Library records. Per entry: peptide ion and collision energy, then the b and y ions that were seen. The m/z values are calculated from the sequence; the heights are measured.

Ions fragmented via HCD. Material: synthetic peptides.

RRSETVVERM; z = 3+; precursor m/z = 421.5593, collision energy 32
(150.0583; 2297) y1,
(157.1084; 1273) b2^2+,
(265.1457; 2398) b4^2+,
(306.1594; 2484) y2,
(315.6695; 1435) b5^2+,
(365.2037; 3100) b6^2+,
(414.7379; 4379) b7^2+,
(435.2020; 3051) y3,
(479.2592; 5200) b8^2+,
(534.2704; 9999) y4,
(633.3389; 2430) y5,
(734.3865; 2524) y6

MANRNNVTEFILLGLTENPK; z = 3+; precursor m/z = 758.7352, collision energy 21
(147.1128; 303) y1,
(244.1656; 1023) y2,
(358.2085; 968) y3,
(400.6952; 88) b7^2+,
(436.2478; 220) y8^2+,
(451.2191; 117) b8^2+,
(487.2511; 1180) y4,
(515.7404; 586) b9^2+,
(549.3319; 70) y10^2+,
(588.2988; 1791) y5,
(589.2746; 3838) b10^2+,
(645.8166; 5209) b11^2+,
(701.3828; 1472) y6,
(702.3586; 4958) b12^2+,
(758.4043; 9999) y7,
(758.9007; 4870) b13^2+,
(787.4114; 1481) b14^2+,
(800.3832; 343) b7,
(843.9534; 279) b15^2+,
(871.4883; 2092) y8,
(894.4773; 365) b16^2+,
(901.4308; 170) b8,
(984.5724; 1189) y9,
(1016.0200; 220) b18^2+,
(1030.4735; 253) b9,
(1097.6565; 218) y10,
(1177.5419; 635) b10,
(1290.6260; 406) b11,
(1403.7100; 266) b12

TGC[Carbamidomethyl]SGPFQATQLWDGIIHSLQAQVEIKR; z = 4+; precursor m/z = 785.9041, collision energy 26
(159.0764; 1134) b2,
(175.1190; 1666) y1,
(303.2139; 206) y2,
(319.1071; 2873) b3,
(406.1391; 1169) b4,
(416.2980; 307) y3,
(422.2560; 472) y7^2+,
(463.1606; 1271) b5,
(474.6123; 229) y12^3+,
(486.2853; 256) y8^2+,
(531.3141; 1094) y14^3+,
(545.3406; 779) y4,
(586.3433; 745) y10^2+,
(631.6829; 2147) y16^3+,
(644.4090; 698) y5,
(654.8727; 1698) y11^2+,
(669.3776; 1356) y17^3+,
(707.2817; 440) b7,
(711.4148; 1649) y12^2+,
(712.0638; 426) y18^3+,
(745.7463; 1019) y19^3+,
(769.4254; 1826) y20^3+,
(796.4676; 4990) y14^2+,
(812.1116; 420) y21^3+,
(835.3403; 1027) b8,
(843.5047; 695) y7,
(853.9810; 6977) y15^2+,
(893.4853; 4609) y23^3+,
(906.3774; 804) b9,
(912.4924; 3283) y24^3+,
(941.5031; 3960) y25^3+,
(947.0207; 9999) y16^2+,
(971.5632; 540) y8,
(1003.5627; 4582) y17^2+,
(1067.5920; 1626) y18^2+,
(1118.1158; 1265) y19^2+,
(1135.4836; 1213) b11,
(1153.6344; 1017) y20^2+,
(1171.6793; 453) y10,
(1217.6637; 462) y21^2+,
(1248.5677; 1183) b12

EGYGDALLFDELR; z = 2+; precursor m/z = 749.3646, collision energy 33
(175.1190; 2197) y1,
(187.0713; 1592) b2,
(288.2030; 3759) y2,
(350.1347; 362) b3,
(407.1561; 1019) b4,
(417.2456; 4196) y3,
(453.2582; 35) y7^2+,
(522.1830; 279) b5,
(532.2725; 3029) y4,
(593.2202; 344) b6,
(656.3326; 48) y11^2+,
(679.3409; 8178) y5,
(706.3043; 234) b7,
(792.4250; 9999) y6,
(819.3883; 55) b8,
(905.5091; 5380) y7,
(976.5462; 4392) y8,
(1091.5731; 1900) y9,
(1148.5946; 4360) y10,
(1311.6580; 405) y11,
(1368.6794; 148) y12

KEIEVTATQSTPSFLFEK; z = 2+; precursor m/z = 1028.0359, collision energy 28
(147.1128; 792) y1,
(258.1448; 1594) b2,
(276.1554; 1849) y2,
(371.2289; 3271) b3,
(423.2238; 4772) y3,
(500.2715; 2807) b4,
(536.3079; 2558) y4,
(599.3399; 7231) b5,
(678.3457; 3188) y12^2+,
(683.3763; 1020) y5,
(700.3876; 4397) b6,
(771.4247; 4685) b7,
(867.4611; 9999) y7,
(872.4724; 2766) b8,
(968.5088; 2678) y8,
(1000.5309; 4072) b9,
(1055.5408; 5185) y9,
(1087.5630; 1916) b10,
(1183.5994; 3759) y10,
(1188.6107; 3825) b11,
(1284.6471; 5673) y11,
(1285.6635; 3796) b12,
(1355.6842; 4973) y12,
(1456.7318; 6581) y13,
(1555.8003; 1950) y14

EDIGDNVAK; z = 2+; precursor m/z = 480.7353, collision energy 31
(147.1128; 901) y1,
(218.1499; 1878) y2,
(245.0768; 1797) b2,
(317.2183; 419) y3,
(358.7005; 433) y7^2+,
(431.2613; 1227) y4,
(546.2882; 1283) y5,
(603.3097; 9999) y6,
(716.3937; 1968) y7,
(831.4207; 510) y8

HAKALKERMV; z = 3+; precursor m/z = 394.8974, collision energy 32
(118.0863; 345) y1,
(204.6213; 603) b4^2+,
(209.1033; 5122) b2,
(249.1267; 528) y2,
(261.1634; 539) b5^2+,
(325.2108; 819) b6^2+,
(331.6863; 833) y5^2+,
(337.1983; 1379) b3,
(405.2278; 2206) y3,
(408.2354; 1964) b4,
(423.7469; 314) y7^2+,
(487.7944; 920) y8^2+,
(521.3195; 885) b5,
(523.3130; 1759) y9^2+,
(534.2704; 9999) y4,
(662.3654; 7167) y5,
(775.4495; 1799) y6,
(846.4866; 2673) y7

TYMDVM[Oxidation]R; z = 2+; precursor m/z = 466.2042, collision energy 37
(175.1190; 6908) y1,
(265.1183; 4421) b2,
(322.1544; 787) y2,
(421.2228; 4855) y3,
(536.2497; 6293) y4,
(667.2902; 9999) y5,
(830.3535; 771) y6

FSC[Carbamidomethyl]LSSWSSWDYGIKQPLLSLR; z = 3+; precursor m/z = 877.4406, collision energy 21
(175.1190; 134) y1,
(235.1077; 1214) b2,
(375.2350; 171) y3,
(395.1384; 2805) b3,
(477.8084; 399) y8^2+,
(508.2224; 1794) b4,
(562.8611; 385) y10^2+,
(595.2545; 1019) b5,
(644.3928; 948) y11^2+,
(682.2865; 462) b6,
(698.4559; 817) y6,
(701.9062; 507) y12^2+,
(794.9459; 792) y13^2+,
(826.5145; 390) y7,
(838.4620; 2003) y14^2+,
(868.3658; 478) b7,
(881.9780; 5302) y15^2+,
(954.6095; 202) y8,
(966.9329; 301) b16^2+,
(975.0176; 3276) y16^2+,
(1018.5336; 4765) y17^2+,
(1062.0497; 9999) y18^2+,
(1118.5917; 3110) y19^2+,
(1198.6071; 1511) y20^2+,
(1242.1230; 417) y21^2+,
(1287.7783; 144) y11

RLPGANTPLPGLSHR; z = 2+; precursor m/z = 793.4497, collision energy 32
(175.1190; 9999) y1,
(270.1924; 2717) b2,
(312.1779; 994) y2,
(399.2099; 833) y3,
(658.8571; 2641) y13^2+,
(666.3682; 2732) y6,
(706.3939; 936) b14^2+,
(710.3944; 853) b7,
(715.3992; 1723) y14^2+,
(876.5050; 3813) y8,
(920.5312; 2878) b9,
(977.5527; 1116) y9,
(1091.5956; 924) y10,
(1187.6896; 1557) b12,
(1274.7216; 2517) b13,
(1316.7069; 6259) y13,
(1411.7805; 5551) b14,
(1429.7910; 2881) y14

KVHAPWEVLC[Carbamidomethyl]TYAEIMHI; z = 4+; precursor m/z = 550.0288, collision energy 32
(132.1019; 2632) y1,
(269.1608; 9999) y2,
(360.2030; 897) b6^2+,
(365.2296; 822) b3,
(400.2013; 4570) y3,
(424.7243; 2795) b7^2+,
(436.2667; 1557) b4,
(474.2585; 9267) b8^2+,
(513.2853; 3300) y4,
(530.8005; 7406) b9^2+,
(610.8159; 3147) b10^2+,
(642.3279; 5078) y5,
(661.3397; 2983) b11^2+,
(713.3651; 9589) y6,
(848.4413; 1097) b7,
(876.4284; 2610) y7,
(947.5098; 1649) b8,
(977.4761; 799) y8,
(1060.5939; 1390) b9

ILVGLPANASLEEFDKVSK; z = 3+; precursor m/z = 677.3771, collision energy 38
(147.1128; 2046) y1,
(227.1754; 9999) b2,
(234.1448; 4421) y2,
(326.2438; 177) b3,
(333.2133; 1935) y3,
(383.2653; 1225) b4,
(461.3082; 3237) y4,
(491.2480; 525) y8^2+,
(576.3351; 1376) y5,
(591.3060; 187) y10^2+,
(626.8246; 147) y11^2+,
(683.8461; 653) y12^2+,
(719.3646; 561) y13^2+,
(723.4036; 2171) y6,
(767.8910; 3130) y14^2+,
(852.4462; 2033) y7,
(902.4780; 150) y17^2+,
(981.4888; 2861) y8,
(1094.5729; 1810) y9,
(1181.6049; 3115) y10,
(1252.6420; 1745) y11,
(1366.6849; 1218) y12,
(1437.7220; 845) y13,
(1534.7748; 859) y14

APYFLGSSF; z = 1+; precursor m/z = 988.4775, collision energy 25
(166.0863; 80) y1,
(169.0972; 787) b2,
(253.1183; 381) y2,
(332.1605; 2995) b3,
(340.1503; 285) y3,
(397.1718; 538) y4,
(479.2289; 8139) b4,
(510.2558; 2759) y5,
(592.3130; 9999) b5,
(649.3344; 4453) b6,
(657.3243; 3908) y6,
(736.3665; 3071) b7,
(820.3876; 675) y7,
(823.3985; 1976) b8,
(917.4404; 1409) y8

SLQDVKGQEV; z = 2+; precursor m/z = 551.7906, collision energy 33
(118.0863; 4231) y1,
(201.1234; 9481) b2,
(247.1288; 1249) y2,
(329.1819; 1428) b3,
(330.1898; 168) y6^2+,
(375.1874; 387) y3,
(432.2089; 453) y4,
(444.2089; 2863) b4,
(451.7325; 1219) y8^2+,
(493.2511; 620) b9^2+,
(508.2746; 194) y9^2+,
(543.2773; 2910) b5,
(560.3038; 8344) y5,
(659.3723; 5224) y6,
(728.3937; 752) b7,
(774.3992; 9999) y7,
(856.4523; 2020) b8,
(902.4578; 7001) y8,
(985.4949; 1328) b9